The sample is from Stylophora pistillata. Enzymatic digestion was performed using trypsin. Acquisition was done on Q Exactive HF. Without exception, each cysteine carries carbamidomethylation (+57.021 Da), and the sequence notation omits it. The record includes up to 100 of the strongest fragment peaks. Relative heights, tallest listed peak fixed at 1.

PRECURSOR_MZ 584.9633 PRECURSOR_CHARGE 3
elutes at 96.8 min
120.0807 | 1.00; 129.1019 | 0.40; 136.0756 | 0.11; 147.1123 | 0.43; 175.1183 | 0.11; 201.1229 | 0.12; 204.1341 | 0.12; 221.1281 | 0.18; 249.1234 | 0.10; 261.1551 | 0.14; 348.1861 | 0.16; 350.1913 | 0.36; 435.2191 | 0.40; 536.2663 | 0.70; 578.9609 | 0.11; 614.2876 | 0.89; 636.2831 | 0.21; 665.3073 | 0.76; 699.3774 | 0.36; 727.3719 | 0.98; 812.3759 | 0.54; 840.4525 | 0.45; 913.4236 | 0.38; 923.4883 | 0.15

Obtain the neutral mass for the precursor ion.
Result 1751.868 Da; calc: (m/z − 1.00728) × 3.

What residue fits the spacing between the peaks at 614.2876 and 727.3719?
The gap is 113.0843, which matches leucine or isoleucine (L/I), residue mass 113.0841.

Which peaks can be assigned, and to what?
147.1123: y1
204.1341: y2
261.1551: y3
348.1861: y4
435.2191: y5
536.2663: y6
665.3073: y7
812.3759: y8
913.4236: y9
614.2876: b5
727.3719: b6
840.4525: b7
129.1019: y1-H2O
923.4883: b8-H2O
699.3774: a6
578.9609: prec-H2O+++
221.1281: TF-CO internal
249.1234: TF internal
120.0807: immonium F

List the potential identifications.
NDRDLILTFETSSGGK
Probability: 99%
Runners-up: -

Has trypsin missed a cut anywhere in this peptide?
No cut occurred after R3, so the count is 1.

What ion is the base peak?
m/z: 120.0807 | Ion: immonium F | Description: the immonium ion of phenylalanine